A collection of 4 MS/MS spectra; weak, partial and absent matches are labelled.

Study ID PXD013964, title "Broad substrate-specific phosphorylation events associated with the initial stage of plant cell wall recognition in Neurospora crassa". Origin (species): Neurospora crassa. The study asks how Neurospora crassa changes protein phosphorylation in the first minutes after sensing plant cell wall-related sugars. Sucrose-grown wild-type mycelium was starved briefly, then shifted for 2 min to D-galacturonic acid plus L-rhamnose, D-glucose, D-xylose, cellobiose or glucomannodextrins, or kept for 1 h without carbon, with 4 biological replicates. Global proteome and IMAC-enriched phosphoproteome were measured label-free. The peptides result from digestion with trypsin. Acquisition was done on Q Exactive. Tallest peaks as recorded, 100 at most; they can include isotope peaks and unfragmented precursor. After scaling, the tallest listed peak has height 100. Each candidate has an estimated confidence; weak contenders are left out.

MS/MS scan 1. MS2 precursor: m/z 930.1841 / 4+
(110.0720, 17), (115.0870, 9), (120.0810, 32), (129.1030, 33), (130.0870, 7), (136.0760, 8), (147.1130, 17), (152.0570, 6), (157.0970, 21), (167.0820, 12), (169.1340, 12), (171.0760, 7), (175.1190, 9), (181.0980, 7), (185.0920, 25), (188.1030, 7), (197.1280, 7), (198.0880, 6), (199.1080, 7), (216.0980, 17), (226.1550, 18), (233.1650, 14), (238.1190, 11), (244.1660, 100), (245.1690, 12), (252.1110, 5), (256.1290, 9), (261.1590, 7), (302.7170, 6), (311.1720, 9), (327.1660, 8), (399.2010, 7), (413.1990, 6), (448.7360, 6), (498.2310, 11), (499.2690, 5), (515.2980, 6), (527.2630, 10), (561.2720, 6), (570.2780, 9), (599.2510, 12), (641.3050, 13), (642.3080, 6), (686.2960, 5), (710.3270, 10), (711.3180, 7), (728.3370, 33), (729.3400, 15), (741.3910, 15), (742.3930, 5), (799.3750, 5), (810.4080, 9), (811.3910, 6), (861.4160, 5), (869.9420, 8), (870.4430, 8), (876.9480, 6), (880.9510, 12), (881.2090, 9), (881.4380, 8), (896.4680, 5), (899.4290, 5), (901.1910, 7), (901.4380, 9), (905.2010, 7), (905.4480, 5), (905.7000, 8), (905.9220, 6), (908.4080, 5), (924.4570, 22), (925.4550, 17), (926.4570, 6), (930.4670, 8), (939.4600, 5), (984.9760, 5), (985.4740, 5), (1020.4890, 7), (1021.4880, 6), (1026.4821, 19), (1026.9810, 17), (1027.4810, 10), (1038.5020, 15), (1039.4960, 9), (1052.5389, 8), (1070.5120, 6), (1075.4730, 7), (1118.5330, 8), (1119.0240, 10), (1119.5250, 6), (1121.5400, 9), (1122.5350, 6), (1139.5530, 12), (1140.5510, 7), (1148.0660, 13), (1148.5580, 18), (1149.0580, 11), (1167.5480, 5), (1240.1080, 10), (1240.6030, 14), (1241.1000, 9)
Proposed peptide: IFEHNSPVNTPSPSAATEEISKNDLES[Phospho]PERDPK at M+2
Certainty: 99%
Peak labels: imm. H at 110.0720 | imm. F at 120.0810 | y1-H2O at 129.1030 | y1-NH3 at 130.0870 | y1 at 147.1130 | internal-SP-CO at 157.0970 | internal-SP-H2O at 167.0820 | internal-PV-CO at 169.1340 | internal-TP-H2O at 181.0980 | internal-SP at 185.0920 | internal-NT-CO at 188.1030 | internal-PV at 197.1280 | internal-NT-H2O at 198.0880 | internal-TP at 199.1080 | internal-NT at 216.0980 | y2-H2O at 226.1550 | a2 at 233.1650 | internal-PSA-H2O at 238.1190 | y2 at 244.1660 | y2+i at 245.1690 | internal-HN at 252.1110 | internal-PSA at 256.1290 | b2 at 261.1590 | internal-PVN at 311.1720 | internal-PSAA at 327.1660 | b7(2+) at 413.1990 | internal-PERD at 498.2310 | a4 at 499.2690 | y4 at 515.2980 | b4 at 527.2630 | b10-H2O(2+) at 561.2720 | b10(2+) at 570.2780 | b5 at 641.3050 | b5+i at 642.3080 | b6-H2O at 710.3270 | b6 at 728.3370 | b6+i at 729.3400 | y6 at 741.3910 | y6+i at 742.3930 | y7-H3PO4 at 810.4080 | y15-H3PO4(2+) at 869.9420 | y15-H3PO4(2+)+i at 870.4430 | a8 at 896.4680 | b8 at 924.4570 | b8+i at 925.4550 | b8+2i at 926.4570 | y8-H3PO4 at 939.4600 | y17-H3PO4(2+) at 984.9760 | y17-H3PO4(2+)+i at 985.4740 | b9-H2O at 1020.4890 | b9-H2O+i at 1021.4880 | b9 at 1038.5020 | y9-H3PO4 at 1052.5389 | b10-H2O at 1121.5400 | b10-H2O+i at 1122.5350 | b10 at 1139.5530 | b10+i at 1140.5510 | y21-H3PO4(2+) at 1148.0660 | y21-H3PO4(2+)+i at 1148.5580 | y21-H3PO4(2+)+2i at 1149.0580 | y23-H3PO4(2+) at 1240.1080 | y23-H3PO4(2+)+i at 1240.6030 | y23-H3PO4(2+)+2i at 1241.1000

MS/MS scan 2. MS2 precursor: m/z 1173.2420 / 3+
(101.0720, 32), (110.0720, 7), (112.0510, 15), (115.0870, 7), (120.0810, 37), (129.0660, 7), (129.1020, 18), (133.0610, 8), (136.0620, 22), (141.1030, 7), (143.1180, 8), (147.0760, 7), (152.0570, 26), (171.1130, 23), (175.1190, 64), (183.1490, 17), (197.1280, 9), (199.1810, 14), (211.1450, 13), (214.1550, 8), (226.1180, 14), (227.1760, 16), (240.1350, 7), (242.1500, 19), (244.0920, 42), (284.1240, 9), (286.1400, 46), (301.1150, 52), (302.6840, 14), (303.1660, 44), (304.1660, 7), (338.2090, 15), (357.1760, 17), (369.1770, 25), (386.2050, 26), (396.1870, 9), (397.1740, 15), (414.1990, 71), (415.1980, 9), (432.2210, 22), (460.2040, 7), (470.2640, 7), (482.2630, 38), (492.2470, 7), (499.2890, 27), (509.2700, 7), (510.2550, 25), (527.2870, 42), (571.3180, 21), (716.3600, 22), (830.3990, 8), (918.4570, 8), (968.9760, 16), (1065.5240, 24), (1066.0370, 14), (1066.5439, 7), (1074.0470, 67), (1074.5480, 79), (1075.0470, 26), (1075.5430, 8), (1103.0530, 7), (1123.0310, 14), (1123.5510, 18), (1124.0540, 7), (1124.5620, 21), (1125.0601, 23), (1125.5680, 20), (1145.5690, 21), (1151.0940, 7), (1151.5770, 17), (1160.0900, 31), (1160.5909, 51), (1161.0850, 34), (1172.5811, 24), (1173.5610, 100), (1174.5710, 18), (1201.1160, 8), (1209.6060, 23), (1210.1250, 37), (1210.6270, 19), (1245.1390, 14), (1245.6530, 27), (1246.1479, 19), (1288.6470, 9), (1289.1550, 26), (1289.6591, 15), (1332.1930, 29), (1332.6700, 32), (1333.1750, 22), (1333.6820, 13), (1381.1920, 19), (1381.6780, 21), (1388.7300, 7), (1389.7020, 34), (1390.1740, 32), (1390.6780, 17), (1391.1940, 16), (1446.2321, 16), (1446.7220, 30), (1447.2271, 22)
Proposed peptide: LGDQLLDSSAVATPLTGAGGSSTFSLVTRNS[Phospho]QER at M+2
Certainty: 60%
Could also be: LGDQLLDSSAVATPLTGAGGSS[Phospho]TFSLVTRNSQER at M+2 (prob. 10%); LGDQLLDSSAVATPLTGAGGS[Phospho]STFSLVTRNSQER at M+2 (prob. 10%); LGDQLLDSSAVATPLTGAGGSSTFS[Phospho]LVTRNSQER at M+2 (prob. 10%)
The doubt is over which residue is modified.
Peak labels under the best match: imm. Q at 101.0720 | imm. F at 120.0810 | a2 at 143.1180 | b2 at 171.1130 | y1 at 175.1190 | internal-AVA at 242.1500 | b3 at 286.1400 | internal-GDQ at 301.1150 | internal-DQL at 357.1760 | a4 at 386.2050 | b4-H2O at 396.1870 | b4-NH3 at 397.1740 | b4 at 414.1990 | y3 at 432.2210 | internal-DQLL at 470.2640 | a5 at 499.2890 | b5-H2O at 509.2700 | b5-NH3 at 510.2550 | b5 at 527.2870 | y18-H3PO4(2+) at 918.4570 | y19-H3PO4(2+) at 968.9760 | y21-H3PO4(2+) at 1074.0470 | y21-H3PO4(2+)+i at 1074.5480 | y21-H3PO4(2+)+2i at 1075.0470 | y21-H3PO4(2+)+3i at 1075.5430 | y21(2+) at 1123.0310 | y22-H3PO4(2+) at 1124.5620 | y22-H3PO4(2+)+i at 1125.0601 | y22-H3PO4(2+)+2i at 1125.5680 | y23-H3PO4(2+) at 1160.0900 | y23-H3PO4(2+)+i at 1160.5909 | y23-H3PO4(2+)+2i at 1161.0850 | precursor(3+) at 1172.5811 | y25-H3PO4(2+) at 1245.1390 | y26-H3PO4(2+) at 1288.6470 | y26-H3PO4(2+)+i at 1289.1550 | y26-H3PO4(2+)+2i at 1289.6591 | y29-H3PO4(2+) at 1446.2321 | y29-H3PO4(2+)+i at 1446.7220 | y29-H3PO4(2+)+2i at 1447.2271

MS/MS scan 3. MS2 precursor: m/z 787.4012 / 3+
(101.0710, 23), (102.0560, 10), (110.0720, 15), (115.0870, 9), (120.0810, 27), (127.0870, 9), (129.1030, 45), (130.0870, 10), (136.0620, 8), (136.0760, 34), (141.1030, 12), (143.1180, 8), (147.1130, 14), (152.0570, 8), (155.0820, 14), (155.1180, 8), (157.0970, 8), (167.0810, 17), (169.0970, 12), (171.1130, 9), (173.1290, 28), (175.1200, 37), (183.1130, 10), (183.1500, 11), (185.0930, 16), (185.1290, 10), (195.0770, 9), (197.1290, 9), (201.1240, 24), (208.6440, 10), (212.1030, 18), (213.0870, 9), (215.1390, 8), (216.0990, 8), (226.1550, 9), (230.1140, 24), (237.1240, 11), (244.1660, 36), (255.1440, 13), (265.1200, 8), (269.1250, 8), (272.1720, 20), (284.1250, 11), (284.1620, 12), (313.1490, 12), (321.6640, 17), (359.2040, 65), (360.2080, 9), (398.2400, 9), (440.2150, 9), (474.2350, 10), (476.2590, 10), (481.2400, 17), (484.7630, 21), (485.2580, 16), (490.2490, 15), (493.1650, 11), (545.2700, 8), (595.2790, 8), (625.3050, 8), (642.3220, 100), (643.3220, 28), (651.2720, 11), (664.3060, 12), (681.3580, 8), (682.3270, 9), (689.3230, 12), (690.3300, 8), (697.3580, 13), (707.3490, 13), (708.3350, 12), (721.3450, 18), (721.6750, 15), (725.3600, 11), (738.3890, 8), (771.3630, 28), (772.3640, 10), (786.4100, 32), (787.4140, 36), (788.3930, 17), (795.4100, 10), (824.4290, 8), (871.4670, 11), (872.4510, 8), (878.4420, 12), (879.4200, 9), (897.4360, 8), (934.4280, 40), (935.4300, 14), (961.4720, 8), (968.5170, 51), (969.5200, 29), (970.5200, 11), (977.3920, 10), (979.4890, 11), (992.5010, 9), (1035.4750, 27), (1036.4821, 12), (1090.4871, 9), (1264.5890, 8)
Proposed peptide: LSQS[Phospho]PSVESIIAVPGNGGTAGLPK at M+1
Certainty: 75%
Could also be: LSQSPS[Phospho]VESIIAVPGNGGTAGLPK at M+1 (prob. 15%)
The doubt is over which residue is modified.
Peak labels under the best match: imm. Q at 101.0710 | imm. E at 102.0560 | y1-H2O at 129.1030 | y1-NH3 at 130.0870 | y1 at 147.1130 | a2 at 173.1290 | b2-H2O at 183.1130 | b2 at 201.1240 | y2-H2O at 226.1550 | y2 at 244.1660 | y11(2+) at 484.7630 | b7-H3PO4 at 681.3580 | y10 at 871.4670 | b9-H3PO4 at 897.4360 | y11 at 968.5170 | y11+i at 969.5200 | y11+2i at 970.5200 | b9-H2O at 977.3920 | b10-H2O at 1090.4871

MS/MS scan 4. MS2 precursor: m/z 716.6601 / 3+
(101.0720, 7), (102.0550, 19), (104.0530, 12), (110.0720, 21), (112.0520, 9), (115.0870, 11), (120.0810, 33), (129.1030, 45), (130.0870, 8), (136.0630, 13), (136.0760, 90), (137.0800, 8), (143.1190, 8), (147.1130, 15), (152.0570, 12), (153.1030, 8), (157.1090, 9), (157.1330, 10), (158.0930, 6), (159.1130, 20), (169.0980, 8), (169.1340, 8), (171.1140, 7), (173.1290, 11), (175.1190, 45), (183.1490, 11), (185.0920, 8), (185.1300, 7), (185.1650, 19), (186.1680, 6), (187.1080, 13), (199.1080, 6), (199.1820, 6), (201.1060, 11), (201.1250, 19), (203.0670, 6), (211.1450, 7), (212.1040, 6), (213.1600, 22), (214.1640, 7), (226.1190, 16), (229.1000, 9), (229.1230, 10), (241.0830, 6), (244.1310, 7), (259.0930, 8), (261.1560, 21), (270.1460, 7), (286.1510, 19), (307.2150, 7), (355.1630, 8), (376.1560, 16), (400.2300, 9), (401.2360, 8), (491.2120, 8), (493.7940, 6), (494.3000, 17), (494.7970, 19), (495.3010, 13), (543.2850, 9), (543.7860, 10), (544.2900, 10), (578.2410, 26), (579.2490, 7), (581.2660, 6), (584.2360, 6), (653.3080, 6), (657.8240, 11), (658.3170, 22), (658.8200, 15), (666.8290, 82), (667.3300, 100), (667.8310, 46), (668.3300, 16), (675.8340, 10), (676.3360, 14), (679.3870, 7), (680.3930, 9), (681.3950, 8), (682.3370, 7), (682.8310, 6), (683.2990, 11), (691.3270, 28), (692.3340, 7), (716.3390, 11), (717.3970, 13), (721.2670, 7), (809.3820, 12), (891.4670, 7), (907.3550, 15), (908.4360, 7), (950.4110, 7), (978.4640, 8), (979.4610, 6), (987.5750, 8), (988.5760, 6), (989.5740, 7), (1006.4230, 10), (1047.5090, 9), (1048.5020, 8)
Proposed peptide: SVSTHS[Phospho]LDVYSSIISDDNK at M+1
Certainty: 55%
Could also be: SVS[Phospho]THSLDVYSSIISDDNK at M+1 (prob. 20%); SVST[Phospho]HSLDVYSSIISDDNK at M+1 (prob. 15%); S[Phospho]VSTHSLDVYSSIISDDNK at M+1 (prob. 10%)
The doubt is over which residue is modified.
Peak labels under the best match: imm. H at 110.0720 | y1-H2O at 129.1030 | y1-NH3 at 130.0870 | imm. Y at 136.0760 | imm. Y+i at 137.0800 | y1 at 147.1130 | a2 at 159.1130 | b2-H2O at 169.0980 | b2 at 187.1080 | y2-NH3 at 244.1310 | y2 at 261.1560 | y4 at 491.2120 | y5 at 578.2410 | y5+i at 579.2490 | b6-H3PO4 at 581.2660 | y6 at 691.3270 | y6+i at 692.3340 | b8-H3PO4 at 809.3820 | b8 at 907.3550 | y9 at 978.4640 | y9+i at 979.4610 | b9 at 1006.4230